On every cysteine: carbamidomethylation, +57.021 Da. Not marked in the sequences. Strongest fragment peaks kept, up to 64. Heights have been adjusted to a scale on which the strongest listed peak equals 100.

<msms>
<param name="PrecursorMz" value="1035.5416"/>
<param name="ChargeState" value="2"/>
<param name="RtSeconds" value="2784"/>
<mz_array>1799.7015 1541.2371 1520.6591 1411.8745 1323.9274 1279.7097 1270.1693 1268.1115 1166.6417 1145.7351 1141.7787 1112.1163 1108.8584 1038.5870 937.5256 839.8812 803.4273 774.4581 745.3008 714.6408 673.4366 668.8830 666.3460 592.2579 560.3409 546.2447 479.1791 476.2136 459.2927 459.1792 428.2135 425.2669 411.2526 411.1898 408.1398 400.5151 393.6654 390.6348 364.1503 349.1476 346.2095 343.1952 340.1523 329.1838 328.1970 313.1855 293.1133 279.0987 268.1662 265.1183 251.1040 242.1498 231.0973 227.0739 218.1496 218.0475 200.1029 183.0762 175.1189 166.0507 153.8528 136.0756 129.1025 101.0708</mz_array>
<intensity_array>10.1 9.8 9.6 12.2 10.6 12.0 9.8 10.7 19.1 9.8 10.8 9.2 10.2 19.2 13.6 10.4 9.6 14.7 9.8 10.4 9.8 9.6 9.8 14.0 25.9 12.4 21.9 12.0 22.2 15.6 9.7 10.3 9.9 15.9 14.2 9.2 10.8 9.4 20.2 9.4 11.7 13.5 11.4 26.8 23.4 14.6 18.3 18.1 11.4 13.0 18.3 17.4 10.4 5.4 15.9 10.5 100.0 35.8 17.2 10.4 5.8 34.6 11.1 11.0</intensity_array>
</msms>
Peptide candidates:
- AQLDYEAIQTYTLTIQAK (confidence 99%)
Modified residues: none | Molecular formula: C93H148N22O31 | Monoisotopic mass: 2069.0681 Da | Precursor mass error: +0.3 ppm | Backbone bonds with an ion: 13 of 17 | Measured neutral mass: 2069.069 Da | Stretches of unproven order: A1-Q2, Y5-A7, A17-K18
Peaks accounted for: 218.1496 y2 | 346.2095 y3 | 459.2927 y4 | 560.3409 y5 | 673.4366 y6 | 774.4581 y7 | 937.5256 y8 | 1038.5870 y9 | 1166.6417 y10 | 1279.7097 y11 | 200.1029 b2 | 313.1855 b3 | 428.2135 b4 | 129.1025 y1-18 | 328.1970 y3-18 | 329.1838 y3-17 | 183.0762 b2-17 | 411.1898 b4-17 | 242.1498 int QL | 251.1040 int DY-28 | 265.1183 int TY | 279.0987 int DY | 293.1133 int YE | 343.1952 int IQT | 364.1503 int YEA | 408.1398 int DYE | 479.1791 int DYEA | 101.0708 imm Q | 136.0756 imm Y

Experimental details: The sample: run type: standard. Which fragmentation method? HCD. These are synthetic peptides, not a digest.